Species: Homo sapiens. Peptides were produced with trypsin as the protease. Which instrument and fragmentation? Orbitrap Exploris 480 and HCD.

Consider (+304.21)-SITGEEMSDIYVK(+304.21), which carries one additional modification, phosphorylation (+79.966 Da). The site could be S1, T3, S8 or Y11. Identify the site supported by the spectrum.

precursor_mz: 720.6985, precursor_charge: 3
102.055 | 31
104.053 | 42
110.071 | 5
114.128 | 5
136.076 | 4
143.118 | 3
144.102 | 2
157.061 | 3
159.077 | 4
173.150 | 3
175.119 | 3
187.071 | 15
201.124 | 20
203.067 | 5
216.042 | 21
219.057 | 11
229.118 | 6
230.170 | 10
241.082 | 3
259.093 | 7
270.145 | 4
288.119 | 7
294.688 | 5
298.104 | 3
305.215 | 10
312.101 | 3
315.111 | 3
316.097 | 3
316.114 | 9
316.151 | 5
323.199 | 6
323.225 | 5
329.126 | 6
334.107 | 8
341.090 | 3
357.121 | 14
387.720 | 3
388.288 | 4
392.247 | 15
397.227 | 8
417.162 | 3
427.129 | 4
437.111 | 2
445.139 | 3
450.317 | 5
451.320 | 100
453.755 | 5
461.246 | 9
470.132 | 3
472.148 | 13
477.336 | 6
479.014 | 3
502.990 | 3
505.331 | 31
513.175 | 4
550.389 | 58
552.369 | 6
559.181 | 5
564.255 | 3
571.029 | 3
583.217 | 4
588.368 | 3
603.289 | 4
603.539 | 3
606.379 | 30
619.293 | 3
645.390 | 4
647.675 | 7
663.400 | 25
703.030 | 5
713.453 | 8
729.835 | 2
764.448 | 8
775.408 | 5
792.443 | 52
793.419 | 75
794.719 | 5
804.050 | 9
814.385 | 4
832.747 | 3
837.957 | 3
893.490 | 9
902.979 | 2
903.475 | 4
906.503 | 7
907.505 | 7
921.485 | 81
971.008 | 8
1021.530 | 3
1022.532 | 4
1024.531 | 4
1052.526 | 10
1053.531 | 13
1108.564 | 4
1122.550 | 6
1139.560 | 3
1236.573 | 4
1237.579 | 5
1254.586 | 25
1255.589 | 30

Judged by y3+ at 793.419, y4+ at 906.503 and b9+ at 1254.586, the fit is to Y11 and not to S8. Localization to Y11 is in line with b5+ at 792.443, y3+ at 793.419 and b6+ at 921.485; localization to T3 is not. Agreement with b5+ at 792.443, y3+ at 793.419 and b6+ at 921.485 is found for Y11 but not for S1. Answer: Y11 ((+304.21)-SITGEEMSDIY(+79.97)VK(+304.21)).

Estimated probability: 99%
Ions assigned: immonium E (102.055); immonium M (104.053); immonium Y (136.076); internal TG (159.077); internal GE (187.071); internal DI-CO (201.124); internal SD (203.067); immonium Y(ph) (216.042); internal DI (229.118); internal EE-H2O (241.082); internal EE (259.093); internal TGE (288.119); internal GEE-H2O (298.104); whole tag (305.215); internal MSD-H2O (316.097); internal GEE (316.114); internal SDI (316.151); internal IY(+79.97)-CO (329.126); internal MSD (334.107); internal IY(+79.97) (357.121); b1+ (392.247); internal TGEE (417.162); y1+ (451.320); y4++ (453.755); internal DIY(+79.97) (472.148); a2+ (477.336); b2+ (505.331); y2+ (550.389); internal SDIY(+79.97) (559.181); b3-H2O+ (588.368); b3+ (606.379); b4-H2O+ (645.390); b4+ (663.400); a5+ (764.448); y3-H2O+ (775.408); b5+ (792.443); y3+ (793.419); a6+ (893.490); b6-H2O+ (903.475); y4+ (906.503); y4+ iso1 (907.505); b6+ (921.485); y5+ (1021.530); y5+ iso1 (1022.532); a7+ (1024.531); b7+ (1052.526); b7+ iso1 (1053.531); y6+ (1108.564); b8+ (1139.560); b9-H2O+ (1236.573); b9-H2O+ iso1 (1237.579); b9+ (1254.586); b9+ iso1 (1255.589)